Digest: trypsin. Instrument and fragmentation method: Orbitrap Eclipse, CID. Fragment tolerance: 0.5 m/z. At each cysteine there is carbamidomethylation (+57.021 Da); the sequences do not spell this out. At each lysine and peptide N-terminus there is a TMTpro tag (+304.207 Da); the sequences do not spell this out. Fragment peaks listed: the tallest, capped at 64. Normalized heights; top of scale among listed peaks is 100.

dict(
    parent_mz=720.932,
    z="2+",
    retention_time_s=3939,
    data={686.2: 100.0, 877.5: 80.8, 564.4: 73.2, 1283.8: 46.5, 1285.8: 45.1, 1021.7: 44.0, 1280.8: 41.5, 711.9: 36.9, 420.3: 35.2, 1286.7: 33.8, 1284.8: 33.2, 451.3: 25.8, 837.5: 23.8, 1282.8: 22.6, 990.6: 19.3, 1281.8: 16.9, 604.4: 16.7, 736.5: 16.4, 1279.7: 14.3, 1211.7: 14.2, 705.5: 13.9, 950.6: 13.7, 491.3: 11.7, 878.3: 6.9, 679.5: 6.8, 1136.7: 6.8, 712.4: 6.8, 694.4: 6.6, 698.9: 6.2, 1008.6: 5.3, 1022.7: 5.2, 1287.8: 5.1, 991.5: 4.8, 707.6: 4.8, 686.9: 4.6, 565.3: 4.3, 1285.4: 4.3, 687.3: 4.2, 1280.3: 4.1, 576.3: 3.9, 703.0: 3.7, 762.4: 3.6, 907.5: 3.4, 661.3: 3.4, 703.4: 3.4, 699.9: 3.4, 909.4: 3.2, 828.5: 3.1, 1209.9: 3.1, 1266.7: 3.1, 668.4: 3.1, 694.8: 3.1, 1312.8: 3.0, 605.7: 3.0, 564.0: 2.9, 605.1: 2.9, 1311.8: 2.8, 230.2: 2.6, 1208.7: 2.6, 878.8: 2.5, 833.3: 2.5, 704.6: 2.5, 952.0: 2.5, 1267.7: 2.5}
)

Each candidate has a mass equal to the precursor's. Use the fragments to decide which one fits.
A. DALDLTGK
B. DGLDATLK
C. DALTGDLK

C = DALTGDLK.

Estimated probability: 0.99
Annotation: 877.5 -> b6 | 564.4 -> y2 | 1021.7 -> y7 | 711.9 -> precursor-H2O++ | 420.3 -> b1 | 451.3 -> y1 | 837.5 -> y5 | 990.6 -> b7 | 604.4 -> b3 | 736.5 -> y4 | 705.5 -> b4 | 950.6 -> y6 | 491.3 -> b2 | 878.3 -> b6 isotope | 679.5 -> y3 | 1022.7 -> y7 isotope | 991.5 -> b7 isotope | 565.3 -> y2 isotope | 576.3 -> a3 | 762.4 -> b5